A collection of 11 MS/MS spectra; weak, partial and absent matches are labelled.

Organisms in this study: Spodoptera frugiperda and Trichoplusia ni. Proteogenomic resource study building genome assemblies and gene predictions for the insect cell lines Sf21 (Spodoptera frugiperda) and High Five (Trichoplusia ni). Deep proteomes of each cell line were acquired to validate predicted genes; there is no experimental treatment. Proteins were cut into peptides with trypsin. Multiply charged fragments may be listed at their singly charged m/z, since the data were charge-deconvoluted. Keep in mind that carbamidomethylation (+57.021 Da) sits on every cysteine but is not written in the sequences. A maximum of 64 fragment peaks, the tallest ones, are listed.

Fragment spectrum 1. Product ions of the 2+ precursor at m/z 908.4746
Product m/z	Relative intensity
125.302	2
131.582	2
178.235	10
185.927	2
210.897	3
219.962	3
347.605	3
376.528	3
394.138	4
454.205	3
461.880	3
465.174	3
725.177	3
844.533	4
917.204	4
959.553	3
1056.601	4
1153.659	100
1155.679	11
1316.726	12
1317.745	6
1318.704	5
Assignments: 844.533 = y8 | 959.553 = y9 | 1056.601 = y10 | 1153.659 = y11 | 1316.726 = y12
Proposed sequence: AANNGAYPPDLSLIVSGR isolated at M+1, 90%
Theoretical neutral mass: 1813.9323 Da
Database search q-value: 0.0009

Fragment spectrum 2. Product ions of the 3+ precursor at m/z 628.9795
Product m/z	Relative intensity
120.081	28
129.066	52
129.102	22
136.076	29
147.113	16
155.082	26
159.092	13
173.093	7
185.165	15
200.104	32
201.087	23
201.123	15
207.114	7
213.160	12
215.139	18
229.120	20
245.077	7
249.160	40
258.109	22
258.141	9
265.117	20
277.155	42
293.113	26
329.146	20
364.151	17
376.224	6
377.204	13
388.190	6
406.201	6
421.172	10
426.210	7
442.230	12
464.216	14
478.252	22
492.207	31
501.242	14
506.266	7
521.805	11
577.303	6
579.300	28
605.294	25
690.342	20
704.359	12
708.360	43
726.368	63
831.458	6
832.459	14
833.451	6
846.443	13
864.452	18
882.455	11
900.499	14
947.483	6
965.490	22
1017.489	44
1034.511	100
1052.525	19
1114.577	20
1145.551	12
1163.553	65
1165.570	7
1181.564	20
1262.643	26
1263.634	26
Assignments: 147.113 = y1 | 377.204 = y3 | 478.252 = y4 | 579.300 = y5 | 726.368 = y6 | 882.455 = y8 | 965.490 = y9 | 1052.525 = y10 | 1181.564 = y11 | 129.066 = b2 | 200.104 = b3 | 329.146 = b4 | 492.207 = b5 | 605.294 = b6 | 704.359 = b7 | 129.102 = y1-H2O | 258.141 = y2-H2O | 708.360 = y6-H2O | 864.452 = y8-H2O | 947.483 = y9-H2O | 1034.511 = y10-H2O | 1163.553 = y11-H2O | 1262.643 = y12-H2O | 464.216 = a5 | 173.093 = int. AE-CO | 185.165 = int. IV-CO | 201.087 = int. AE | 201.123 = int. VE-CO | 213.160 = int. IV | 229.120 = int. VE | 249.160 = int. YI-CO | 258.109 = int. GAE | 265.117 = int. EY-CO | 277.155 = int. YI | 293.113 = int. EY | 364.151 = int. AEY | 376.224 = int. YIV | 388.190 = int. EYI-H2O | 406.201 = int. EYI | 421.172 = int. GAEY | 120.081 = immonium F | 136.076 = immonium Y
Proposed sequence: AGAEYIVEST(-18.01)GVFTTTEK, 80%; alternatively another sequence or form, 20%

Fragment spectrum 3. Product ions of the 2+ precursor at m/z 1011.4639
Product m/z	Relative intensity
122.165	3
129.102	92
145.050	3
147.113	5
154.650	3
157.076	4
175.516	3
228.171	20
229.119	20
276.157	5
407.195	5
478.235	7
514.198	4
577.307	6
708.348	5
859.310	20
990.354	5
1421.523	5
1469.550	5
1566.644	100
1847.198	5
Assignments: 147.113 = y1 | 276.157 = y2 | 407.195 = y3 | 478.235 = y4 | 577.307 = y5 | 708.348 = y6 | 1566.644 = y13 | 229.119 = b2 | 129.102 = y1-H2O | 228.171 = int. VK | 514.198 = int. PWDD
Proposed sequence: LDVKPWDDETDMVAMEK, 99%
Theoretical neutral mass: 2020.9122 Da
Error: +0.5 ppm
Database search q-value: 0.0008

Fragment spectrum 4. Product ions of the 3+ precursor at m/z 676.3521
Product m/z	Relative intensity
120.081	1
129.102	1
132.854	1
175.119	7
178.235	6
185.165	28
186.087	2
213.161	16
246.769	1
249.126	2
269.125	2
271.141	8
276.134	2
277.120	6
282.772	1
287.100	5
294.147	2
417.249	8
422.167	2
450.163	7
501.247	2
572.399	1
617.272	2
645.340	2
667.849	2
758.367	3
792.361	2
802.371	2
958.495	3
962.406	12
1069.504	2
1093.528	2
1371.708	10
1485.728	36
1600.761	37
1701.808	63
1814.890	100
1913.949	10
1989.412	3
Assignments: 175.119 = y1 | 417.249 = y3 | 758.367 = y6 | 1600.761 = y13 | 1701.808 = y14 | 1814.890 = y15 | 1913.949 = y16 | 213.161 = b2 | 185.165 = a2
Proposed sequence: IVITNDQN(+0.98)RLTPEDIER, 60%; alternatively IVITN(+0.98)DQNRLTPEDIER, 25%; alternatively IVITNDQ(+0.98)NRLTPEDIER, 5%
Same sequence; the site is what is uncertain.

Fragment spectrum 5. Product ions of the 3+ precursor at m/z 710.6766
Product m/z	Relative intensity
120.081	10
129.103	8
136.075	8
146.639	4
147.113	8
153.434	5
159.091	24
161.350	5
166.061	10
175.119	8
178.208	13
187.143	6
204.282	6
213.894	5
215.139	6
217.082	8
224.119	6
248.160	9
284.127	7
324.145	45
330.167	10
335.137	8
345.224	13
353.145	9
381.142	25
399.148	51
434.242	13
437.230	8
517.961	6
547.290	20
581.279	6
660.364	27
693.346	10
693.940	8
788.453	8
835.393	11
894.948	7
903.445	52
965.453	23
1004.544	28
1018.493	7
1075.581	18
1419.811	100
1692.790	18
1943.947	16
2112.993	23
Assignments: 175.119 = y1 | 345.224 = y3 | 547.290 = y5 | 660.364 = y6 | 788.453 = y7 | 1004.544 = y9 | 1075.581 = y10 | 1692.790 = y15 | 903.445 = y16^2+ | 324.145 = b2 | 437.230 = b3 | 835.393 = b14^2+ | 159.091 = immonium W
Proposed sequence: WHLNEDQMATDKLSDGIR isolated at M+1, 99%
Theoretical neutral mass: 2128.0008 Da
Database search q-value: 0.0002

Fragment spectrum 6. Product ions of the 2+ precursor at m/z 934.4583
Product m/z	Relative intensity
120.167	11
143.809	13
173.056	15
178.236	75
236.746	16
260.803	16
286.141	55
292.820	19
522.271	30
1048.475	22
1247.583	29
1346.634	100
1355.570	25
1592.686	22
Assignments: 1048.475 = y10 | 1247.583 = y12 | 1346.634 = y13 | 173.056 = b1 | 286.141 = b2 | 522.271 = b4
Proposed sequence: (+43.01)-EIVHVQAGQCGNQIGSK, 40%; alternatively another sequence or form, 60%

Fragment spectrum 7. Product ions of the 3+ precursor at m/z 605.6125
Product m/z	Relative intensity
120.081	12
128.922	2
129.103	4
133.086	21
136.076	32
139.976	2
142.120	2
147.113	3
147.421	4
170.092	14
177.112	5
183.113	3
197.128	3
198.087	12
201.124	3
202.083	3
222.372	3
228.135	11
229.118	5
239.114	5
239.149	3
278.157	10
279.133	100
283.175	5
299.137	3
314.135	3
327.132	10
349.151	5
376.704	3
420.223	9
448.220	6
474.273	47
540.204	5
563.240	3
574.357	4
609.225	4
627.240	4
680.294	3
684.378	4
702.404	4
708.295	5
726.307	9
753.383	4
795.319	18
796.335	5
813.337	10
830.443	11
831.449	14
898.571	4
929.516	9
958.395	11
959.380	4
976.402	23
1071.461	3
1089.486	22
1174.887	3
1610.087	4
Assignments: 279.133 = y2 | 239.114 = b2 | 540.204 = b5 | 627.240 = b6 | 726.307 = b7 | 813.337 = b8 | 976.402 = b9 | 1089.486 = b10 | 609.225 = b6-H2O | 708.295 = b7-H2O | 958.395 = b9-H2O | 959.380 = b9-NH3 | 197.128 = int. VP | 202.083 = int. SN | 349.151 = int. FSN | 448.220 = int. FSNV | 120.081 = immonium F | 136.076 = immonium Y
Proposed sequence: THN(+0.98)GESVSYLFSNVPY, 95%
Theoretical neutral mass: 1813.8159 Da
Error: -0.1 ppm
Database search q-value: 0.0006

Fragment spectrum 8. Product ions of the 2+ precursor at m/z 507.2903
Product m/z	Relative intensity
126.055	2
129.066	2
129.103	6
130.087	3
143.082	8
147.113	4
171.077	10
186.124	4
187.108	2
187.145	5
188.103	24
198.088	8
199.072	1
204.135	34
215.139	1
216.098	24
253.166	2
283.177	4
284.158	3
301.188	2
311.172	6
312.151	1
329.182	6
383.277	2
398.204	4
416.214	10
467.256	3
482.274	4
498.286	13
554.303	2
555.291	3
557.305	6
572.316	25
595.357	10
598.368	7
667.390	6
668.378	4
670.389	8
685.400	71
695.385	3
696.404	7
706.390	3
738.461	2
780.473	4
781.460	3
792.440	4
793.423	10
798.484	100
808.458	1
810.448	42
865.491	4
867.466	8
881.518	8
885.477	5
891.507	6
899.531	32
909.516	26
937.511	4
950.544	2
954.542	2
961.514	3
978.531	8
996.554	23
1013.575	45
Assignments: 147.113 = y1 | 204.135 = y2 | 416.214 = y4 | 572.316 = y5 | 685.400 = y6 | 798.484 = y7 | 899.531 = y8 | 216.098 = b2 | 329.182 = b3 | 598.368 = b5 | 810.448 = b7 | 867.466 = b8 | 129.103 = y1-H2O | 130.087 = y1-NH3 | 186.124 = y2-H2O | 187.108 = y2-NH3 | 398.204 = y4-H2O | 554.303 = y5-H2O | 555.291 = y5-NH3 | 667.390 = y6-H2O | 668.378 = y6-NH3 | 780.473 = y7-H2O | 781.460 = y7-NH3 | 881.518 = y8-H2O | 198.088 = b2-H2O | 199.072 = b2-NH3 | 311.172 = b3-H2O | 792.440 = b7-H2O | 793.423 = b7-NH3 | 188.103 = a2 | 301.188 = a3 | 498.286 = prec-H2O^2+ | 1013.575 = prec | 187.145 = int. TL-CO | 215.139 = int. TL | 383.277 = int. LIR | 482.274 = int. IRPD
Proposed sequence: NTLIRPDGK, 99%
Theoretical neutral mass: 1012.5665 Da
Error: -0.5 ppm
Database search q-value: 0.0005

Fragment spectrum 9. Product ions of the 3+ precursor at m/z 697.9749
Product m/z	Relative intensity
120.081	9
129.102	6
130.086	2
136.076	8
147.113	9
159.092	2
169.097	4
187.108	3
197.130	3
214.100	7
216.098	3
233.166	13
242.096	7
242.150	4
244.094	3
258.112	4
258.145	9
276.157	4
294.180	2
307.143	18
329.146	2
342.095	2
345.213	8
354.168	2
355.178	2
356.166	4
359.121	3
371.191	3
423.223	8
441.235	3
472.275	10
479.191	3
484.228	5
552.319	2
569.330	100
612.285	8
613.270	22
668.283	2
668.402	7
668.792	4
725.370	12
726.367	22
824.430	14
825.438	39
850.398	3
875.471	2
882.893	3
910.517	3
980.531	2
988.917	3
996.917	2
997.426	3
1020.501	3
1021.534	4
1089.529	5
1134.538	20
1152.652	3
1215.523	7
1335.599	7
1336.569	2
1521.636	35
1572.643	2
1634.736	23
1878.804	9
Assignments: 147.113 = y1 | 307.143 = y2 | 479.191 = y4 | 668.283 = y11^2+ | 1521.636 = y12 | 1634.736 = y13 | 1878.804 = y15 | 996.917 = y16^2+ | 329.146 = b3 | 129.102 = y1-H2O | 130.086 = y1-NH3 | 159.092 = immonium W | 997.426 = y16^2+ 13C
Proposed sequence: VNN(+0.98)ELWDMDRPLEGDCK, 55%; alternatively VN(+0.98)NELWDMDRPLEGDCK, 45%
Same sequence; the site is what is uncertain.

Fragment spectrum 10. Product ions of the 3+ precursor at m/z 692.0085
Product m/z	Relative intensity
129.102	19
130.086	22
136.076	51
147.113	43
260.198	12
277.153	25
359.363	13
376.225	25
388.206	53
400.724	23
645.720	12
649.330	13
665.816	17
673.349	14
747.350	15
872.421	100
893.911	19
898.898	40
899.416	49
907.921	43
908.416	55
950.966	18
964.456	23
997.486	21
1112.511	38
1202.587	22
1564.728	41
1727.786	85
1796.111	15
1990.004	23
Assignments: 147.113 = y1 | 260.198 = y2 | 1202.587 = y10 | 872.421 = b7 | 665.816 = b11^2+ | 747.350 = b12^2+ | 1564.728 = b13 | 1727.786 = b14 | 907.921 = b15^2+ | 964.456 = b16^2+ | 129.102 = y1-H2O | 130.086 = y1-NH3 | 898.898 = b15-H2O^2+ | 136.076 = immonium Y | 908.416 = b15^2+ 13C
Proposed sequence: ERVESRN(+0.98)ELESYAYSIK, 80%; alternatively another sequence or form, 20%

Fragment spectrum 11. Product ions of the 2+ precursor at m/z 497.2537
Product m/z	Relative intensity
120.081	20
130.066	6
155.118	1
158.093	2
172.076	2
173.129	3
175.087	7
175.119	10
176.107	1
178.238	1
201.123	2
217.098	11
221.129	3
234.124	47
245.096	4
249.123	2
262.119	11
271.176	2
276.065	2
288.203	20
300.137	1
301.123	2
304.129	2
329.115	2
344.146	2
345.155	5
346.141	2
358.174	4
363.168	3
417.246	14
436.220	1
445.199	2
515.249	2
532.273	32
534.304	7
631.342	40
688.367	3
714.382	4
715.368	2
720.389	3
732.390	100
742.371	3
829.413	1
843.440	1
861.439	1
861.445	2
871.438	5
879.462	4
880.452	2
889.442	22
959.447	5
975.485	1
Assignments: 175.119 = y1 | 288.203 = y2 | 417.246 = y3 | 532.273 = y4 | 631.342 = y5 | 732.390 = y6 | 879.462 = y7 | 262.119 = b2 | 363.168 = b3 | 158.093 = y1-NH3 | 271.176 = y2-NH3 | 515.249 = y4-NH3 | 714.382 = y6-H2O | 715.368 = y6-NH3 | 861.445 = y7-H2O | 345.155 = b3-H2O | 346.141 = b3-NH3 | 234.124 = a2 | 173.129 = int. TV-CO | 201.123 = int. TV | 221.129 = int. FT-CO | 249.123 = int. FT | 344.146 = int. VDE | 120.081 = immonium F
Proposed sequence: NFTVDEIR, 99%
Theoretical neutral mass: 992.4927 Da
Error: +0.1 ppm
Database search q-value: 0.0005